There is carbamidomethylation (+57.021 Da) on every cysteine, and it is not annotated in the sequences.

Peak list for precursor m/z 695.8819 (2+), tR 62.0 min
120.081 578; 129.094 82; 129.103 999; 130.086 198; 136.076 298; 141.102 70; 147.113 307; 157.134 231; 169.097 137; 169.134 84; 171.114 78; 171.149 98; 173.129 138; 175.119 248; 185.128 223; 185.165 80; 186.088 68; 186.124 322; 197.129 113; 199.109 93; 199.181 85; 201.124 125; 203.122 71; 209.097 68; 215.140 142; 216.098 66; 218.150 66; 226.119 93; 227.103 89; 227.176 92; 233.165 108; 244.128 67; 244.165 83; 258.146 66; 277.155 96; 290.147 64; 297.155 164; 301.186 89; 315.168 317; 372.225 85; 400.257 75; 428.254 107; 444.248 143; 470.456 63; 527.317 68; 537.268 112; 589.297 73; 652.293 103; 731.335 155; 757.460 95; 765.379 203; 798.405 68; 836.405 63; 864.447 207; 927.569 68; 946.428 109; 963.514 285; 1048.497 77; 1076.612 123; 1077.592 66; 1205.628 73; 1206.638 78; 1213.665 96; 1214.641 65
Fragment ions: {"y1": 147.113, "y4": 537.268, "y5": 652.293, "y6": 765.379, "y7": 864.447, "y8": 963.514, "y9": 1076.612, "b2": 186.124, "b3": 315.168, "b4": 428.254, "b5": 527.317, "y1-H2O": 129.103, "y1-NH3": 130.086, "y2-H2O": 258.146, "b2-NH3": 169.097, "b3-H2O": 297.155, "a4": 400.257, "imm F": 120.081}
Proposed sequence: GKEIVVLDNFEK (99%)
PTMs: none
Chemical formula: C63H103N15O20
Monoisotopic mass: 1389.7504 Da
Precursor error: -0.8 ppm
Explained intensity: 48%
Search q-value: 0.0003
Observed mass: 1389.749 Da
Residues whose order the peaks leave open: G1-K2, N9-E11

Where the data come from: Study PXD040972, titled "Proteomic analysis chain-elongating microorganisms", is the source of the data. The sample: organism: Clostridium kluyveri-dominated enrichment culture; material: cell pellet; medium: mineral medium. Protease for the digest: trypsin. Recorded with HCD fragmentation (instrument: Q Exactive).